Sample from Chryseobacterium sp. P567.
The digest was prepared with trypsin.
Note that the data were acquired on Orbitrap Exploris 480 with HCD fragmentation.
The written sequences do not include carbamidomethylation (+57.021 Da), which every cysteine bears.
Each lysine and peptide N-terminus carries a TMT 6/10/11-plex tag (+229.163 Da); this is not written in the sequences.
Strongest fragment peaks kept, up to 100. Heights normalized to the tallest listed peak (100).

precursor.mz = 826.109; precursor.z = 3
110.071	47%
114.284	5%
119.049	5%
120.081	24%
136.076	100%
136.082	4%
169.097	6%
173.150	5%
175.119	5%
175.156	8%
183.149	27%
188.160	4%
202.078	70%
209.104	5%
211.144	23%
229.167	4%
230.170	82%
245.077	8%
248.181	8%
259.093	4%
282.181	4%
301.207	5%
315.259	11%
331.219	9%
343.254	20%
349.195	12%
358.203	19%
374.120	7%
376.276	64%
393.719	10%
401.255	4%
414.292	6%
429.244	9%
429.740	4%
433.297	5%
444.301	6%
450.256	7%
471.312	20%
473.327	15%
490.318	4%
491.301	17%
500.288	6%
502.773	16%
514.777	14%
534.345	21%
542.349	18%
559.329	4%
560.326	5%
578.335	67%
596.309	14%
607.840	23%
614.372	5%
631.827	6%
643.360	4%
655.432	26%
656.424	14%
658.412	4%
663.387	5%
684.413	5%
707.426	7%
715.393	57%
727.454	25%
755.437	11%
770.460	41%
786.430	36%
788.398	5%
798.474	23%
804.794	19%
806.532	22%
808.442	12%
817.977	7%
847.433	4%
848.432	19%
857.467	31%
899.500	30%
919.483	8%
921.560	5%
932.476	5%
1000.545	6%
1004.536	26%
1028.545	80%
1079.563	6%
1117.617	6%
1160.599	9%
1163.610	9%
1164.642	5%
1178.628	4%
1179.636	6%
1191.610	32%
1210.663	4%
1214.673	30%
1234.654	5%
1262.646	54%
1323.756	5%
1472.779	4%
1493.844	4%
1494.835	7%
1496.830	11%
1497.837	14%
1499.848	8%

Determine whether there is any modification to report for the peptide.
No, none.

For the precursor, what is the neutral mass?
The m/z less the proton mass (1.00728), all multiplied by 3, is 2475.305 Da.

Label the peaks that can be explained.
y1 +K at 376.276, y2 +D at 491.301, y3 +S at 578.335, y4 +H at 715.393, y4++ at 358.203, y5 +A at 786.430, y5++ at 393.719, y6 +A at 857.467, y7 +F at 1004.536, y7++ at 502.773, y8 +I at 1117.617, y9 +P at 1214.673, y9++ at 607.840, y10++ +A at 643.360, b1 +L at 343.254, b2 +Q at 471.312, b3 +A at 542.349, b4 +L at 655.432, b5 +D at 770.460, b6 +E at 899.500, b7 +E at 1028.545, b8 +Y at 1191.610, b9 +A at 1262.646, b11 +PI at 1472.779, y3-H2O at 560.326, y4-H2O++ at 349.195, a1 at 315.259, a7 at 1000.545, a8 at 1163.610, a9 at 1234.654, int AP at 169.097, int PI-CO at 183.149, int AH at 209.104, int PI at 211.144, int DE at 245.077, int EE at 259.093, int API at 282.181, int DEE at 374.120, int PIFAA at 500.288, immonium H at 110.071, immonium F at 120.081, immonium Y at 136.076, intact tag at 230.170

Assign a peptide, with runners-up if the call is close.
LQALDEEYAPIFAAHSDK (99%)